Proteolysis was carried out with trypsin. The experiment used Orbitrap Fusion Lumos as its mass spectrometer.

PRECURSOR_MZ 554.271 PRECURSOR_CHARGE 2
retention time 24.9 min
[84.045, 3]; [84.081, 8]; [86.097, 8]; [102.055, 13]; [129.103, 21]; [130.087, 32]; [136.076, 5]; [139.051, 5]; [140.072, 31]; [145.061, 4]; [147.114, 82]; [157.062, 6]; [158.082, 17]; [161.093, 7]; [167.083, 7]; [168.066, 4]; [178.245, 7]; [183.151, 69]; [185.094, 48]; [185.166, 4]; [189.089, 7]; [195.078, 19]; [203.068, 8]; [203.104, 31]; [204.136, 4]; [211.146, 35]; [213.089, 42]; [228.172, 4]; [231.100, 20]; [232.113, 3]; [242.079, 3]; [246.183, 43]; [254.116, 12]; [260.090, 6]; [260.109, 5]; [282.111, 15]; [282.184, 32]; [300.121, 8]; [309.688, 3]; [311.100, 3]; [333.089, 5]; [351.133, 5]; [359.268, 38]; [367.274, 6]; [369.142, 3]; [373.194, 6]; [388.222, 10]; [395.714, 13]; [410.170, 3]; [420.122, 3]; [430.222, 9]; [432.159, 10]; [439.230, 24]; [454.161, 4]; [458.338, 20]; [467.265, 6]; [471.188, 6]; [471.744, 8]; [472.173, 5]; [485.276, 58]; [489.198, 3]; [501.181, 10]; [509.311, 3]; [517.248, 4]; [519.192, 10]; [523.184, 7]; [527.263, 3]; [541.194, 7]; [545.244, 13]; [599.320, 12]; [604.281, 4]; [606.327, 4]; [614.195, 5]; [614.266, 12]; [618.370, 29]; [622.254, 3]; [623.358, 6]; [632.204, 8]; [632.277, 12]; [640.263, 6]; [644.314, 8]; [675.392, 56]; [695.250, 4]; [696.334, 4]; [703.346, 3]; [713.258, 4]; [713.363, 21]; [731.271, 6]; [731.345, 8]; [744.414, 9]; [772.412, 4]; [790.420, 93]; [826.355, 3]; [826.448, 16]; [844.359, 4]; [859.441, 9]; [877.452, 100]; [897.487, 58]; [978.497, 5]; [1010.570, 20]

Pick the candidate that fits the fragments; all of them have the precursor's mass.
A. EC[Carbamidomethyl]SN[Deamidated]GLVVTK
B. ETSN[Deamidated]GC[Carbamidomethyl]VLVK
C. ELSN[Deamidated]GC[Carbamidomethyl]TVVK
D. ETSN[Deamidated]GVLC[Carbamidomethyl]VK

Option B.

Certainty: 0.99
Marked peaks:
  877.452 y8
  790.420 y7
  147.114 y1
  675.392 y6
  246.183 y2
  213.089 b2-H2O
  359.268 y3
  130.087 y1-NH3
  203.104 a2
  618.370 y5
  439.230 y8++
  129.103 y1-H2O
  458.338 y4
  231.100 b2
  102.055 a1
  395.714 y7++
  432.159 N[Deamidated]GC[Carbamidomethyl]V internal
  859.441 y8-H2O
  430.222 y8-H2O++
  84.081 K-NH3 immonium
  300.121 b3-H2O
  86.097 L/I immonium
  632.204 b6-H2O
  203.068 SN[Deamidated] internal
  189.089 TS internal
  161.093 TS-CO internal
  373.194 C[Carbamidomethyl]VL internal
  260.090 SN[Deamidated]G internal
  731.271 b7-H2O
  260.109 C[Carbamidomethyl]V internal
  978.497 y9
  472.173 b5-H2O
  333.089 N[Deamidated]GC[Carbamidomethyl] internal
  228.172 y2-H2O
  844.359 b8-H2O
  84.045 E-H2O immonium
  232.113 C[Carbamidomethyl]V-CO internal
  420.122 SN[Deamidated]GC[Carbamidomethyl] internal
  242.079 SN[Deamidated]G-H2O internal
  309.688 y5++